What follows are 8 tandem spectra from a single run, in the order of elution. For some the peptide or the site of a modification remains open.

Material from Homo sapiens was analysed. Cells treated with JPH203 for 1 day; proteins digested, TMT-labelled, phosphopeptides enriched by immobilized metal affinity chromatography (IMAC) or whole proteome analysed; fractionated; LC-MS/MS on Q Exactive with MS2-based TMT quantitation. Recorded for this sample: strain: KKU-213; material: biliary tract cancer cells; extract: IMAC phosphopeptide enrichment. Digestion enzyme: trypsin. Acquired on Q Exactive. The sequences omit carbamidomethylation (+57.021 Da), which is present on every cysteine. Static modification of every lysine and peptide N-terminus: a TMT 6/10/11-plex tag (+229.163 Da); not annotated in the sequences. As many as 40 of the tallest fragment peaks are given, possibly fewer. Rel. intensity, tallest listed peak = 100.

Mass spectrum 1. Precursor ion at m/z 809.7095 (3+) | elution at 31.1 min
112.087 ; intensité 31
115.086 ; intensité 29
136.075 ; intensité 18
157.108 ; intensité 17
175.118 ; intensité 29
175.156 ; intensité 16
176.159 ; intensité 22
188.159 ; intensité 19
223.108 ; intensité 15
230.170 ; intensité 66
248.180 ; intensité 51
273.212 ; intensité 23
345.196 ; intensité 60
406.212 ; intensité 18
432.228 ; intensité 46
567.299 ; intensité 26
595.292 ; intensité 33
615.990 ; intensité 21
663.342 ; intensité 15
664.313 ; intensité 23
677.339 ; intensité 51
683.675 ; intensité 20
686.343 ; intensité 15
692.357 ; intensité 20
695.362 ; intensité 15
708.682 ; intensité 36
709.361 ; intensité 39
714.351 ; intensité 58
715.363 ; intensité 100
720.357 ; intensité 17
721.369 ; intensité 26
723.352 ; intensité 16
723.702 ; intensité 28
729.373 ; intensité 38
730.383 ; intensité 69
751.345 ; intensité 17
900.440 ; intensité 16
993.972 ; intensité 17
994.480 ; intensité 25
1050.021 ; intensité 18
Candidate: DSYSSSRSDLYSSCDRVGR as its M+1 isotope
Match confidence: 75%
Next best: none
Assignments:
112.087 ; intensité 31 = imm(R-NH3)
115.086 ; intensité 29 = ?
136.075 ; intensité 18 = imm(Y)
157.108 ; intensité 17 = y1-H2O+
175.118 ; intensité 29 = y1+
175.156 ; intensité 16 = ?
176.159 ; intensité 22 = ?
188.159 ; intensité 19 = ?
223.108 ; intensité 15 = ?
230.170 ; intensité 66 = whole tag
248.180 ; intensité 51 = ?
273.212 ; intensité 23 = ?
345.196 ; intensité 60 = b1+
406.212 ; intensité 18 = ?
432.228 ; intensité 46 = b2+
567.299 ; intensité 26 = a3+
595.292 ; intensité 33 = b3+
615.990 ; intensité 21 = ?
663.342 ; intensité 15 = ?
664.313 ; intensité 23 = b10++
677.339 ; intensité 51 = ?
683.675 ; intensité 20 = ?
686.343 ; intensité 15 = ?
692.357 ; intensité 20 = ?
695.362 ; intensité 15 = ?
708.682 ; intensité 36 = ?
709.361 ; intensité 39 = ?
714.351 ; intensité 58 = ?
715.363 ; intensité 100 = ?
720.357 ; intensité 17 = ?
721.369 ; intensité 26 = ?
723.352 ; intensité 16 = ?
723.702 ; intensité 28 = ?
729.373 ; intensité 38 = ?
730.383 ; intensité 69 = ?
751.345 ; intensité 17 = b5-H2O+
900.440 ; intensité 16 = ?
993.972 ; intensité 17 = ?
994.480 ; intensité 25 = b7-H2O+
1050.021 ; intensité 18 = ?

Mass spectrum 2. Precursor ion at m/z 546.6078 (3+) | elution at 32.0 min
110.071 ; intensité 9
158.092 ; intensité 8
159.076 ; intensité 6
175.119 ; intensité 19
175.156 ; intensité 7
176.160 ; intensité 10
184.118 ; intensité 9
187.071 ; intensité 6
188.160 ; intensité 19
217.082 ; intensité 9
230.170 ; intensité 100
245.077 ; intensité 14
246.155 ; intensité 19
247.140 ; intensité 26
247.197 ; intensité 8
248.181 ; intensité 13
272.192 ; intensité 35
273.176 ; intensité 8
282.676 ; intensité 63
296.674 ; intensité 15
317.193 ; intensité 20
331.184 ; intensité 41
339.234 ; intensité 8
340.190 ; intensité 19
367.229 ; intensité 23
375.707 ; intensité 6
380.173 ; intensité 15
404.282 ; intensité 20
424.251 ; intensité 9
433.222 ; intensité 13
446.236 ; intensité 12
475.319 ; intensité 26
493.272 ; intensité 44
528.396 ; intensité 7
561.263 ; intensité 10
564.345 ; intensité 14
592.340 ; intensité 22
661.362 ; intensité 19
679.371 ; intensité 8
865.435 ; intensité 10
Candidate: unidentified

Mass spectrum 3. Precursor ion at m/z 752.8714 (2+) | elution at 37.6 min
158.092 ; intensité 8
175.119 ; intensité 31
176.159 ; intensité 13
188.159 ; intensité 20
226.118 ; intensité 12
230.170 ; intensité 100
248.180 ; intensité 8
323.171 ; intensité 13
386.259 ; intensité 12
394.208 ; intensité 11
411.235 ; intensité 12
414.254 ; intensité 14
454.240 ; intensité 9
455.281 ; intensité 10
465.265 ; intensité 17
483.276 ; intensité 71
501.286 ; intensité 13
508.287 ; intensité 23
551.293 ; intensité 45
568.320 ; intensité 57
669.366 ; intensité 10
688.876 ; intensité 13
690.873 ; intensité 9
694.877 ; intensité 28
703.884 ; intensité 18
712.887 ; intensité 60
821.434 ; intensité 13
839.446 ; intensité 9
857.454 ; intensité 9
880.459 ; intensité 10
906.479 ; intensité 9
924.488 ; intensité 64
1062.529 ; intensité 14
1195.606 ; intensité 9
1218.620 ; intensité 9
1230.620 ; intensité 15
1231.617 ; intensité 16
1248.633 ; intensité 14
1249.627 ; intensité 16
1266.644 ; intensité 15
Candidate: PSS(+79.97)PGTTPPQAR
Match confidence: 85%
Next best: none
Theoretical neutral mass: 1503.7286 Da
Source protein: Chromatin assembly factor 1 subunit B (CHAF1B, Q13112)
Residues: 427-438
Cleavage: one end was not made by the enzyme
Stretches of unproven order: P1-S2, P4-T6, P8-A11
Assignments:
158.092 ; intensité 8 = y1-NH3+
175.119 ; intensité 31 = y1+
176.159 ; intensité 13 = ?
188.159 ; intensité 20 = ?
226.118 ; intensité 12 = int. PQ
230.170 ; intensité 100 = whole tag
248.180 ; intensité 8 = ?
323.171 ; intensité 13 = int. PPQ
386.259 ; intensité 12 = a2+
394.208 ; intensité 11 = int. PPQA
411.235 ; intensité 12 = ?
414.254 ; intensité 14 = b2+
454.240 ; intensité 9 = y4-NH3+
455.281 ; intensité 10 = ?
465.265 ; intensité 17 = ?
483.276 ; intensité 71 = b3-H3PO4+
501.286 ; intensité 13 = ?
508.287 ; intensité 23 = ?
551.293 ; intensité 45 = y5-NH3+
568.320 ; intensité 57 = y5+
669.366 ; intensité 10 = y6+
688.876 ; intensité 13 = ?
690.873 ; intensité 9 = ?
694.877 ; intensité 28 = ?
703.884 ; intensité 18 = prec-H3PO4++
712.887 ; intensité 60 = ?
821.434 ; intensité 13 = ?
839.446 ; intensité 9 = b7-H3PO4+
857.454 ; intensité 9 = ?
880.459 ; intensité 10 = ?
906.479 ; intensité 9 = y9-H2O+
924.488 ; intensité 64 = y9+
1062.529 ; intensité 14 = ?
1195.606 ; intensité 9 = ?
1218.620 ; intensité 9 = ?
1230.620 ; intensité 15 = ?
1231.617 ; intensité 16 = ?
1248.633 ; intensité 14 = ?
1249.627 ; intensité 16 = ?
1266.644 ; intensité 15 = ?

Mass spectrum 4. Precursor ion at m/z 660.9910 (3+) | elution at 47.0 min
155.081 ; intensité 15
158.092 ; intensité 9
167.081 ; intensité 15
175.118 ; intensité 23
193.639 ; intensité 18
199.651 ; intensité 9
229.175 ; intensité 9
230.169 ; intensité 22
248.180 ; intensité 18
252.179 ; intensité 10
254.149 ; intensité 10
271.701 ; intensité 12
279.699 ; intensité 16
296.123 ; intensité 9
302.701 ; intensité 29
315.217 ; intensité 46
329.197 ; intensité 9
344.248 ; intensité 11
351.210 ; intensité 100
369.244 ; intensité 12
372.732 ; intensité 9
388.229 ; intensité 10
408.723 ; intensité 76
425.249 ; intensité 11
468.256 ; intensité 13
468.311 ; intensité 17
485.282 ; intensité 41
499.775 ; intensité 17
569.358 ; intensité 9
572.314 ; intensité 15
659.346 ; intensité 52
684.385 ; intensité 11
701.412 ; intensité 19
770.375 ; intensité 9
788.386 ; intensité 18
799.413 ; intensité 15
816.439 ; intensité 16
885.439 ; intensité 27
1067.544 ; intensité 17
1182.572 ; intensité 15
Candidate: RVTNDIS(+79.97)PESSPGVGR as its M+1 isotope
Match confidence: 95%
Next best: none
Theoretical neutral mass: 1978.9676 Da
Source protein: Pericentriolar material 1 protein (PCM1, Q15154)
Residues: 59-74
Stretches of unproven order: V2-S7, G13-G15
Assignments:
155.081 ; intensité 15 = ?
158.092 ; intensité 9 = y1-NH3+
167.081 ; intensité 15 = ?
175.118 ; intensité 23 = y1+
193.639 ; intensité 18 = b1++
199.651 ; intensité 9 = ?
229.175 ; intensité 9 = ?
230.169 ; intensité 22 = whole tag
248.180 ; intensité 18 = ?
252.179 ; intensité 10 = ?
254.149 ; intensité 10 = int. PGV
271.701 ; intensité 12 = ?
279.699 ; intensité 16 = ?
296.123 ; intensité 9 = ?
302.701 ; intensité 29 = ?
315.217 ; intensité 46 = ?
329.197 ; intensité 9 = ?
344.248 ; intensité 11 = ?
351.210 ; intensité 100 = ?
369.244 ; intensité 12 = ?
372.732 ; intensité 9 = ?
388.229 ; intensité 10 = y4+
408.723 ; intensité 76 = ?
425.249 ; intensité 11 = ?
468.256 ; intensité 13 = y5-NH3+
468.311 ; intensité 17 = b2-NH3+
485.282 ; intensité 41 = y5+
499.775 ; intensité 17 = ?
569.358 ; intensité 9 = b3-NH3+
572.314 ; intensité 15 = y6+
659.346 ; intensité 52 = y7+
684.385 ; intensité 11 = ?
701.412 ; intensité 19 = ?
770.375 ; intensité 9 = y8-H2O+
788.386 ; intensité 18 = y8+
799.413 ; intensité 15 = ?
816.439 ; intensité 16 = ?
885.439 ; intensité 27 = y9+
1067.544 ; intensité 17 = y11-H3PO4+
1182.572 ; intensité 15 = y12-H3PO4+

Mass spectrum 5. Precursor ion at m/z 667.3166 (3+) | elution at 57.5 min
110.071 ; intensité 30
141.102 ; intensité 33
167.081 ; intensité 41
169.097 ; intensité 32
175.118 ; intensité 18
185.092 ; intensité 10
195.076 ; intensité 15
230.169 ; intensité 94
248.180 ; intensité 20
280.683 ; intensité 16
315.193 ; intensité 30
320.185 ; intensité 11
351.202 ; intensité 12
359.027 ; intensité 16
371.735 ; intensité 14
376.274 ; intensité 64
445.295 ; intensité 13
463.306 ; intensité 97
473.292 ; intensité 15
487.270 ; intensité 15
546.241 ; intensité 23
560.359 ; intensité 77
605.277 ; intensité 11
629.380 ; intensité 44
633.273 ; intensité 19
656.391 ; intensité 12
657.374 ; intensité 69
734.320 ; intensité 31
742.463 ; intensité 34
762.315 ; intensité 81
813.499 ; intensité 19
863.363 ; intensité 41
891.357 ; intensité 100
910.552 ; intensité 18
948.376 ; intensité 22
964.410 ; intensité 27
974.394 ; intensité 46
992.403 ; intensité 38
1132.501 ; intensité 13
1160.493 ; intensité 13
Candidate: no reliable match

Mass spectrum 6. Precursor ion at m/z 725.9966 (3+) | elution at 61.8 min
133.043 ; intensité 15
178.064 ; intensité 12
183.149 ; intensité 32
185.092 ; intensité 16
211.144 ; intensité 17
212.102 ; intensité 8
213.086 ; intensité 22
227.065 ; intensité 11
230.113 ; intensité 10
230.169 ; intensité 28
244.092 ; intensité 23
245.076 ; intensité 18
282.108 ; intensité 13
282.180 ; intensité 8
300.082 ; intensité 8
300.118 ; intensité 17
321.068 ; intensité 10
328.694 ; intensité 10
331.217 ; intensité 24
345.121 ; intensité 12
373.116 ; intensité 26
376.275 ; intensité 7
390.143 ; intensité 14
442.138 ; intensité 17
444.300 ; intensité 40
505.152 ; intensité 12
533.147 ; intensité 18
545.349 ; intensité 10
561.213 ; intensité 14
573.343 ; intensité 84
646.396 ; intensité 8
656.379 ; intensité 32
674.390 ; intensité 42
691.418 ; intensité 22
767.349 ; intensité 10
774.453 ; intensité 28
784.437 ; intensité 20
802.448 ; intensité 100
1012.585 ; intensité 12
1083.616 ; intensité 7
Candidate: TLETQPLAPDCCPSDQD
Match confidence: 99%
Next best: none
Theoretical neutral mass: 2174.9663 Da
Source protein: Telomerase Cajal body protein 1 (WRAP53, Q9BUR4)
Residues: 3-19
Cleavage: one end was not made by the enzyme
Stretches of unproven order: P6-L7, P9-C12, P13-D17
Assignments:
133.043 ; intensité 15 = imm(C(cam))
178.064 ; intensité 12 = ?
183.149 ; intensité 32 = int. PL-CO
185.092 ; intensité 16 = int. PS
211.144 ; intensité 17 = int. PL
212.102 ; intensité 8 = int. TQ-H2O
213.086 ; intensité 22 = int. PD
227.065 ; intensité 11 = ?
230.113 ; intensité 10 = int. TQ
230.169 ; intensité 28 = whole tag
244.092 ; intensité 23 = y2-H2O+
245.076 ; intensité 18 = y2-NH3+
282.108 ; intensité 13 = int. PSD-H2O
282.180 ; intensité 8 = int. PLA
300.082 ; intensité 8 = ?
300.118 ; intensité 17 = int. PSD
321.068 ; intensité 10 = int. CC
328.694 ; intensité 10 = ?
331.217 ; intensité 24 = b1+
345.121 ; intensité 12 = int. CPS
373.116 ; intensité 26 = int. PDC
376.275 ; intensité 7 = ?
390.143 ; intensité 14 = ?
442.138 ; intensité 17 = ?
444.300 ; intensité 40 = b2+
505.152 ; intensité 12 = int. CCPS
533.147 ; intensité 18 = int. PDCC
545.349 ; intensité 10 = a3+
561.213 ; intensité 14 = y5+
573.343 ; intensité 84 = b3+
646.396 ; intensité 8 = a4+
656.379 ; intensité 32 = b4-H2O+
674.390 ; intensité 42 = b4+
691.418 ; intensité 22 = ?
767.349 ; intensité 10 = ?
774.453 ; intensité 28 = a5+
784.437 ; intensité 20 = b5-H2O+
802.448 ; intensité 100 = b5+
1012.585 ; intensité 12 = b7+
1083.616 ; intensité 7 = b8+

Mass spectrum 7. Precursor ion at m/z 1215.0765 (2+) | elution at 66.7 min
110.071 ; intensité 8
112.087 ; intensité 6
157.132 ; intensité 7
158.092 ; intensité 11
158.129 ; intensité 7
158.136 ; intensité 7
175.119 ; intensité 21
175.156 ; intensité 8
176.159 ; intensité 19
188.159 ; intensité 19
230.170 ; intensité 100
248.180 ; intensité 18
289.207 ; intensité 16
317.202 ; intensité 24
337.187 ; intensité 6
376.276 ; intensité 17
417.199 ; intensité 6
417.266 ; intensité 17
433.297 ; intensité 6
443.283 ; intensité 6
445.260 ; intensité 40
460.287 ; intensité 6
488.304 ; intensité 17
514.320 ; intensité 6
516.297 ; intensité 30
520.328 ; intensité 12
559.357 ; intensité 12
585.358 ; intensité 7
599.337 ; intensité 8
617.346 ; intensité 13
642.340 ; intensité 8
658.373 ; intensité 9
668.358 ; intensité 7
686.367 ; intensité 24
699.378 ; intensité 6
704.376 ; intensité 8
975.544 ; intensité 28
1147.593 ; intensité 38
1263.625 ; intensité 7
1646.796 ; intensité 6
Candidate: SQATSPGQT(+79.97)N(+0.98)GDSSLEVLATR
Match confidence: 80%
Next best: none
Assignments:
110.071 ; intensité 8 = ?
112.087 ; intensité 6 = imm(R-NH3)
157.132 ; intensité 7 = ?
158.092 ; intensité 11 = y1-NH3+
158.129 ; intensité 7 = ?
158.136 ; intensité 7 = ?
175.119 ; intensité 21 = y1+
175.156 ; intensité 8 = ?
176.159 ; intensité 19 = ?
188.159 ; intensité 19 = ?
230.170 ; intensité 100 = whole tag
248.180 ; intensité 18 = ?
289.207 ; intensité 16 = a1+
317.202 ; intensité 24 = b1+
337.187 ; intensité 6 = ?
376.276 ; intensité 17 = ?
417.199 ; intensité 6 = int. SSLE
417.266 ; intensité 17 = a2+
433.297 ; intensité 6 = ?
443.283 ; intensité 6 = ?
445.260 ; intensité 40 = b2+
460.287 ; intensité 6 = y4+
488.304 ; intensité 17 = a3+
514.320 ; intensité 6 = ?
516.297 ; intensité 30 = b3+
520.328 ; intensité 12 = ?
559.357 ; intensité 12 = y5+
585.358 ; intensité 7 = ?
599.337 ; intensité 8 = b4-H2O+
617.346 ; intensité 13 = b4+
642.340 ; intensité 8 = ?
658.373 ; intensité 9 = ?
668.358 ; intensité 7 = ?
686.367 ; intensité 24 = b5-H2O+
699.378 ; intensité 6 = ?
704.376 ; intensité 8 = b5+
975.544 ; intensité 28 = y9+
1147.593 ; intensité 38 = y11+
1263.625 ; intensité 7 = ?
1646.796 ; intensité 6 = ?

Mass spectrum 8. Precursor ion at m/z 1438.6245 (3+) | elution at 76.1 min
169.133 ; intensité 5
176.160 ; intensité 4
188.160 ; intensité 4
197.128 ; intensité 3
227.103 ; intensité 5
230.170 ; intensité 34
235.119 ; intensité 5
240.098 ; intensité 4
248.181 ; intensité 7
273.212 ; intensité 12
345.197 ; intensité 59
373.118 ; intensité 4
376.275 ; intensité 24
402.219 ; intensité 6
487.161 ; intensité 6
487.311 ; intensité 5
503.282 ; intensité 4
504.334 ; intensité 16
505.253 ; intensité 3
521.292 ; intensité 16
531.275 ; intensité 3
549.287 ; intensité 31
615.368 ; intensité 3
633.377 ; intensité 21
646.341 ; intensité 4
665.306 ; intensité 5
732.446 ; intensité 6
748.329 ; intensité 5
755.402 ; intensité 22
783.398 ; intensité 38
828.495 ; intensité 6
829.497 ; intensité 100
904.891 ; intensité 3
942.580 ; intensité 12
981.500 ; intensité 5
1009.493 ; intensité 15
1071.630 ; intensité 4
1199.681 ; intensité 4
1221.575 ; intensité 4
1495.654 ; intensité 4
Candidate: N(+0.98)GFPHPEPDCNPS(+79.97)EAAS(+79.97)EESNSEIEQEIPVEQK
Match confidence: 90%
Next best: none
Theoretical neutral mass: 4312.8438 Da
Source protein: Nucleolar RNA helicase 2 (DDX21, Q9NR30)
Residues: 152-184
Stretches of unproven order: P6-E7, P8-D9, C10-N11, P12-E25
Assignments:
169.133 ; intensité 5 = int. PV-CO
176.160 ; intensité 4 = ?
188.160 ; intensité 4 = ?
197.128 ; intensité 3 = int. PV
227.103 ; intensité 5 = int. PE
230.170 ; intensité 34 = whole tag
235.119 ; intensité 5 = int. PH
240.098 ; intensité 4 = ?
248.181 ; intensité 7 = ?
273.212 ; intensité 12 = ?
345.197 ; intensité 59 = b1+
373.118 ; intensité 4 = int. PDC
376.275 ; intensité 24 = y1+
402.219 ; intensité 6 = b2+
487.161 ; intensité 6 = int. PDCN
487.311 ; intensité 5 = y2-NH3+
503.282 ; intensité 4 = ?
504.334 ; intensité 16 = y2+
505.253 ; intensité 3 = b7++
521.292 ; intensité 16 = a3+
531.275 ; intensité 3 = b3-H2O+
549.287 ; intensité 31 = b3+
615.368 ; intensité 3 = y3-H2O+
633.377 ; intensité 21 = y3+
646.341 ; intensité 4 = b4+
665.306 ; intensité 5 = ?
732.446 ; intensité 6 = y4+
748.329 ; intensité 5 = b11++
755.402 ; intensité 22 = a5+
783.398 ; intensité 38 = b5+
828.495 ; intensité 6 = ?
829.497 ; intensité 100 = y5+
904.891 ; intensité 3 = ?
942.580 ; intensité 12 = y6+
981.500 ; intensité 5 = a7+
1009.493 ; intensité 15 = b7+
1071.630 ; intensité 4 = y7+
1199.681 ; intensité 4 = y8+
1221.575 ; intensité 4 = b9+
1495.654 ; intensité 4 = b11+